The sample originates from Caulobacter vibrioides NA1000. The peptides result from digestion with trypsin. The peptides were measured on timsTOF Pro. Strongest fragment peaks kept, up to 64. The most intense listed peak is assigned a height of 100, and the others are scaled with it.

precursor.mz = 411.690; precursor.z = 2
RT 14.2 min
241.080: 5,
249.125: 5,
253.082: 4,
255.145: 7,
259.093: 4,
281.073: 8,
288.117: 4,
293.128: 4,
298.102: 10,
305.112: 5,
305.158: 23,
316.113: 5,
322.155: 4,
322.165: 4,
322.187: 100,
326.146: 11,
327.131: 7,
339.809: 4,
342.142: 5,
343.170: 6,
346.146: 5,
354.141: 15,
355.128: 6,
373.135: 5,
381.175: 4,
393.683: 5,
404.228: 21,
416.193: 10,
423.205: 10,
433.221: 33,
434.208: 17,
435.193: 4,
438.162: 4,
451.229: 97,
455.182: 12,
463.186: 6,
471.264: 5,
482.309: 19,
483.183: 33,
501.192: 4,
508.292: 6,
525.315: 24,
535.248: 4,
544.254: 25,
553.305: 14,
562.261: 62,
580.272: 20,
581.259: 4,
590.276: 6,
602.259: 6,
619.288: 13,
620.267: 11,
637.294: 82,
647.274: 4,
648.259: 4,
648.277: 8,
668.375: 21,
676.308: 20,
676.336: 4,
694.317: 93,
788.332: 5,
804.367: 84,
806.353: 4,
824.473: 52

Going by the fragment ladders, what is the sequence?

Given a precursor m/z of 411.690 and a charge of 2+, the neutral mass equals 821.365 Da.

y-ion series, C-terminus onward, starting at 19.018 (water plus a proton):
y2 322.187: +303.169 = maybe F + R; order not shown
y3 451.229: +129.042 = E
y4 580.272: +129.043 = E
y5 637.294: +57.022 = G
y6 694.317: +57.023 = G
From the end of the y ladder to the whole peptide (MH+): 128.06 = Q

b ladder (N-terminus first), start = proton (1.007):
b 501.192: +500.185 = residues left unassigned
b 648.259: +147.067 = F
(MH+ - H2O) less the final b ion: 156.10 = R

The peptide assignment is QGGEEFR, for which the calculated mass is 821.367 Da.

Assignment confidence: 99%
Ion assignments: 241.080 is internal EE-H2O | 259.093 is internal EE | 298.102 is internal GEE-H2O | 305.158 is y2-NH3 | 316.113 is internal GEE | 322.187 is y2 | 354.141 is b4-H2O | 355.128 is b4-NH3 | 373.135 is internal GGEE | 433.221 is y3-H2O | 434.208 is y3-NH3 | 451.229 is y3 | 463.186 is internal GEEF | 483.183 is b5-H2O | 501.192 is b5 | 562.261 is y4-H2O | 580.272 is y4 | 619.288 is y5-H2O | 620.267 is y5-NH3 | 637.294 is y5 | 648.259 is b6 | 676.308 is y6-H2O | 694.317 is y6